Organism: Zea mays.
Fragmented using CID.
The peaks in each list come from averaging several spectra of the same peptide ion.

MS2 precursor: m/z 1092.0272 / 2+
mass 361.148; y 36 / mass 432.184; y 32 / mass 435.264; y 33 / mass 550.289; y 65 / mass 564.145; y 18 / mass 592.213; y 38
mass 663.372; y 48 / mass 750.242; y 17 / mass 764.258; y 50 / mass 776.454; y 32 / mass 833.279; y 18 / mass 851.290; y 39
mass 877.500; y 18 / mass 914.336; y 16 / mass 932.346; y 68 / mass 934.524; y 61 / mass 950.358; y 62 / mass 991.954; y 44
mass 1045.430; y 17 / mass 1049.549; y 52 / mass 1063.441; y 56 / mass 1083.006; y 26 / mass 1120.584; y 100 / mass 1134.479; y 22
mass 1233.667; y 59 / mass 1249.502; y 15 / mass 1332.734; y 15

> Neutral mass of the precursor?
It is 2182.040 Da, since (m/z − 1.00728) × 2 gives that value.

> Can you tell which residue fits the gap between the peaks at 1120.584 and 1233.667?
Gap of 113.083 observed, consistent with residue mass 113.084 for leucine or isoleucine (L/I).

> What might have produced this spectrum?
1. SLC[Carbamidomethyl]AC[Carbamidomethyl]GDSVIADGTLLDFLR [99%]

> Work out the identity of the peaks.
y(3) (435.264), y(4) (550.289), y(5) (663.372), y(6) (776.454), y(7) (877.500), y(8) (934.524), y(9) (1049.549), y(10) (1120.584), y(11) (1233.667), y(12) (1332.734), y(18)(2+) (991.954), b(3) (361.148), b(4) (432.184), b(5) (592.213), b(7) (764.258), b(8) (851.290), b(9) (950.358), b(10) (1063.441), b(11) (1134.479), b(12) (1249.502), b(8)-H2O (833.279), b(9)-H2O (932.346), b(10)-H2O (1045.430), precursor-H2O(2+) (1083.006)

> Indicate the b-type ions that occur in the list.
b3, b4, b5, b7, b8, b9, b10, b11 and b12.